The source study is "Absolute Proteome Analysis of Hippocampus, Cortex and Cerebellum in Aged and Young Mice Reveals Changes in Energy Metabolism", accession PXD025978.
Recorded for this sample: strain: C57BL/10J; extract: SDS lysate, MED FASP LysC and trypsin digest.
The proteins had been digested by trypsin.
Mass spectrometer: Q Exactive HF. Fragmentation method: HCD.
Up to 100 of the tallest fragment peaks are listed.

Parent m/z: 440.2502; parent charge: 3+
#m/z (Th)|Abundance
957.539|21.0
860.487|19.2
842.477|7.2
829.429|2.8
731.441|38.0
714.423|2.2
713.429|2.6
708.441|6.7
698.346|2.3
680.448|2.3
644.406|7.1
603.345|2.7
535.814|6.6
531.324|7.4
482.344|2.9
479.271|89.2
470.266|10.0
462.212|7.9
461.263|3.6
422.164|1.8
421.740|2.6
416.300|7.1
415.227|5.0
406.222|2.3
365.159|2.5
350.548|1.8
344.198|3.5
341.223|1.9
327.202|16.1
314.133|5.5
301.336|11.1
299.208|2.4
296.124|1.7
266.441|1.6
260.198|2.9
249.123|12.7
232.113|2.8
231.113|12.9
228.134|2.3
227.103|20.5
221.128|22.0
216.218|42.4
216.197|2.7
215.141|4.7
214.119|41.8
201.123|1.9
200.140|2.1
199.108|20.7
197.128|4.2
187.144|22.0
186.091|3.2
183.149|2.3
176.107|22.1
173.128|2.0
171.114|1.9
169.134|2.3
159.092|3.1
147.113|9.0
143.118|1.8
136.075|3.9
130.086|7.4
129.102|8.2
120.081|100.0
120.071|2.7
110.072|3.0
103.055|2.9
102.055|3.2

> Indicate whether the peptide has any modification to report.
No modification to report.

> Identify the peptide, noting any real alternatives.
FTIPESLDRIK
Conf.: high

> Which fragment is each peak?
120.081: F immonium
479.271: y8++
731.441: y6+
187.144: internal TI-CO
221.128: a2+
957.539: y8+
199.108: internal PE-CO
227.103: internal PE
860.487: y7+
231.113: b2-H2O+
249.123: b2+
470.266: y8-H2O++
147.113: y1+
129.102: y1-H2O+
130.086: y1-NH3+
531.324: y4+
842.477: y7-H2O+
644.406: y5+
416.300: y3+
535.814: y9++
314.133: internal PES
215.141: internal TI
197.128: internal TI-H2O
344.198: b3-H2O+
102.055: E immonium
260.198: y2+
421.740: y7-H2O++
713.429: y6-H2O+
698.346: internal PESLDR
200.140: y3-NH3++
173.128: internal SL-CO
201.123: internal SL
296.124: internal PES-H2O

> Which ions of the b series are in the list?
b2.

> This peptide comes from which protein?
Transducin-like enhancer protein 1 (Tle1, Q62440), residues 20 to 30.

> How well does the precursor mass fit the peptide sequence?
The m/z should be 440.2504 in theory, so the error is -0.4 ppm.

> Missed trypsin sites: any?
The count is 1, after R9.